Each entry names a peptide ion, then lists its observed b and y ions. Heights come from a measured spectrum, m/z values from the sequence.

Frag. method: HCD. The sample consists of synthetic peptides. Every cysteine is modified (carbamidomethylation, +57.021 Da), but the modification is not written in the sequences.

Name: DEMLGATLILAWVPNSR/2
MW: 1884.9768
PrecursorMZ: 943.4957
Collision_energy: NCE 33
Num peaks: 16
175.1190 256 y1
245.0768 560 b2
376.1173 129 b3
473.2467 999 y4
489.2014 79 b4
572.3151 405 y5
699.3986 91 y13^2+
718.3076 84 b7
758.3944 451 y6
829.4315 513 y7
942.5156 645 y8
1055.5996 406 y9
1168.6837 240 y10
1269.7313 260 y11
1340.7686 83 y12
1397.7899 270 y13

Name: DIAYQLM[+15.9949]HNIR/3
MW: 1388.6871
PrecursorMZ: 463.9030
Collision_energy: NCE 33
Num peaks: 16
175.1190 763 y1
229.1183 916 b2
270.1561 124 y4^2+
288.2030 244 y2
300.1554 195 b3
343.6738 149 y5^2+
400.2158 164 y6^2+
402.2459 435 y3
464.2451 997 y7^2+
539.3049 875 y4
545.7767 523 y8^2+
581.2953 999 y9^2+
637.8373 66 y10^2+
686.3403 508 y5
799.4243 742 y6
927.4829 409 y7

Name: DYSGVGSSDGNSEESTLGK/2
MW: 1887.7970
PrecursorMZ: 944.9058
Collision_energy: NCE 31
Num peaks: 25
147.1128 59 y1
204.1343 382 y2
279.0975 423 b2
317.2183 195 y3
366.1296 144 b3
418.2660 145 y4
423.1510 338 b4
505.2980 283 y5
522.2195 170 b5
579.2409 57 b6
634.3406 198 y6
666.2729 44 b7
733.8339 31 y15^2+
763.3832 87 y7
805.8607 46 y17^2+
850.4153 206 y8
964.4582 51 y9
1021.4796 315 y10
1136.5066 244 y11
1223.5386 359 y12
1310.5707 271 y13
1367.5922 999 y14
1466.6605 56 y15
1523.6820 80 y16
1610.7140 40 y17

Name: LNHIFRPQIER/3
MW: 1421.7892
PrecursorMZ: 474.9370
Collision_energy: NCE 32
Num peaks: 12
175.1190 303 y1
228.1343 63 b2
304.1616 54 y2
321.6821 44 y5^2+
365.1932 180 b3
399.7327 66 y6^2+
417.2456 48 y3
473.2669 752 y7^2+
529.8089 999 y8^2+
598.3384 782 y9^2+
642.3569 178 y5
655.3598 289 y10^2+

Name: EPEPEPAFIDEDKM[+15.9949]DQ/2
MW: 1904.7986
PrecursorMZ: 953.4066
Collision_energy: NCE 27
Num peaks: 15
147.0764 289 y1
227.1026 999 b2
262.1034 80 y2
356.1452 256 b3
409.1388 158 y3
537.2337 161 y4
652.2607 199 y5
662.7899 272 y11^2+
775.8376 587 y13^2+
781.3033 177 y6
896.3302 697 y7
1009.4142 387 y8
1156.4827 306 y9
1324.5725 736 y11
1550.6680 164 y13

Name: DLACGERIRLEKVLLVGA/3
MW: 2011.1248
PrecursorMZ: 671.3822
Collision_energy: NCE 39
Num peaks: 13
147.0764 564 y2
229.1183 491 b2
246.1448 214 y3
300.1554 125 b3
536.2719 135 b9^2+
657.3351 349 b11^2+
721.3826 967 b12^2+
770.9169 820 b13^2+
827.4589 999 b14^2+
884.0009 657 b15^2+
892.5142 70 y16^2+
933.5351 128 b16^2+
1313.6631 46 b11

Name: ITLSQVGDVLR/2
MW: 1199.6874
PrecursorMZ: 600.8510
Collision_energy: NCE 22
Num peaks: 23
175.1190 96 y1
215.1390 484 b2
288.2030 105 y2
328.2231 48 b3
387.2714 93 y3
393.7271 74 y7^2+
415.2551 143 b4
437.2431 44 y8^2+
493.7851 524 y9^2+
502.2984 89 y4
543.3137 155 b5
544.3090 274 y10^2+
559.3198 999 y5
642.3821 263 b6
658.3882 592 y6
699.4036 25 b7
786.4468 306 y7
814.4305 23 b8
873.4789 762 y8
913.4989 34 b9
986.5629 538 y9
1026.5830 26 b10
1087.6106 99 y10

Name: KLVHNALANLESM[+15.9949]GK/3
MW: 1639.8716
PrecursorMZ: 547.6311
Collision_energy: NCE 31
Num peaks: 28
147.1128 96 y1
204.1343 138 y2
239.6604 26 b4^2+
242.1863 23 b2
296.6819 476 b5^2+
332.2005 999 b6^2+
340.6678 46 y6^2+
341.2547 36 b3
351.1697 176 y3
388.7425 414 b7^2+
397.6893 27 y7^2+
424.2610 283 b8^2+
438.2017 616 y4
478.3136 219 b4
481.2825 289 b9^2+
537.8246 44 b10^2+
567.2443 750 y5
592.3566 95 b5
650.8193 68 y12^2+
663.3937 552 b6
680.3284 479 y6
747.8903 26 b14^2+
776.4777 220 b7
794.3713 544 y7
847.5148 282 b8
865.4084 595 y8
961.5578 237 b9
978.4924 124 y9

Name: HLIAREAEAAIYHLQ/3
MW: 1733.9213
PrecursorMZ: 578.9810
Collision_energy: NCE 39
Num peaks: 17
147.0764 999 y1
251.1503 509 b2
260.1605 240 y2
364.2343 41 b3
396.2298 30 b7^2+
397.2194 104 y3
460.7511 113 b8^2+
496.2696 521 b9^2+
531.7881 837 b10^2+
560.2827 48 y4
588.3302 104 b11^2+
744.4039 46 y6
920.4948 48 b8
991.5320 66 b9
1062.5691 473 b10
1175.6531 176 b11
1338.7164 61 b12

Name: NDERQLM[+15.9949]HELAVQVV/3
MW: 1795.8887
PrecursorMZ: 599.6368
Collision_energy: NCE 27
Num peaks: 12
118.0863 148 y1
217.1547 192 y2
452.2031 14 b7^2+
520.7325 13 b8^2+
585.2538 106 b9^2+
641.7959 212 b10^2+
677.3145 874 b11^2+
726.8486 680 b12^2+
790.8779 999 b13^2+
840.4121 181 b14^2+
903.3989 13 b7
1040.4578 12 b8